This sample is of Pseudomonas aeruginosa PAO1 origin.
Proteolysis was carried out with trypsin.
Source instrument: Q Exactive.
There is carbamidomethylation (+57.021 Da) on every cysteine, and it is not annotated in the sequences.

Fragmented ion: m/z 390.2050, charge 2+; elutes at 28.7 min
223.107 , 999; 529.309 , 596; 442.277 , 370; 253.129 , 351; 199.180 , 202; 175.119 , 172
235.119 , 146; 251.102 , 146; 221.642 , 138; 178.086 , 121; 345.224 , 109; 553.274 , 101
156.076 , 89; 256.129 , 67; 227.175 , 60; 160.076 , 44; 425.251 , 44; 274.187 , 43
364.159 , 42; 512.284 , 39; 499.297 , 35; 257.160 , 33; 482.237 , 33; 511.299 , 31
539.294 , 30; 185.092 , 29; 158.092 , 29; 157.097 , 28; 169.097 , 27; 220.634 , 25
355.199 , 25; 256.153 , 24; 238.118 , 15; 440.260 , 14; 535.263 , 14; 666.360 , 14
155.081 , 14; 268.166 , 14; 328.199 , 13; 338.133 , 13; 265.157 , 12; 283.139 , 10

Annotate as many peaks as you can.
y1+ +R (175.119); y2+ +V (274.187); y3+ +A (345.224); y4+ +P (442.277); y4++ (221.642); y5+ +S (529.309); y5++ (265.157); b2+ +SY (251.102); b3+ +S (338.133); y1-NH3+ (158.092); y2-NH3+ (257.160); y3-NH3+ (328.199); y4-NH3+ (425.251); y5-H2O+ (511.299); y5-NH3+ (512.284); y5-H2O++ (256.153); a2+ (223.107); internal SP-CO (157.097); internal PA (169.097); internal SP (185.092); internal SPA-H2O (238.118); internal SPA (256.129); internal PAV (268.166); internal SPAV (355.199)

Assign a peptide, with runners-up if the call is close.
SYSPAVR [0.99]

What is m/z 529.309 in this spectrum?
The ion at m/z 529.309 is y5+, corresponding to the last 5 residues (SPAVR), charge 1+.

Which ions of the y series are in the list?
y1, y2, y3, y4 and y5.

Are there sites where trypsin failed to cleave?
None were missed.

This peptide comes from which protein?
Acetolactate synthase (ilvI, Q9HVA0), residues 184 to 190.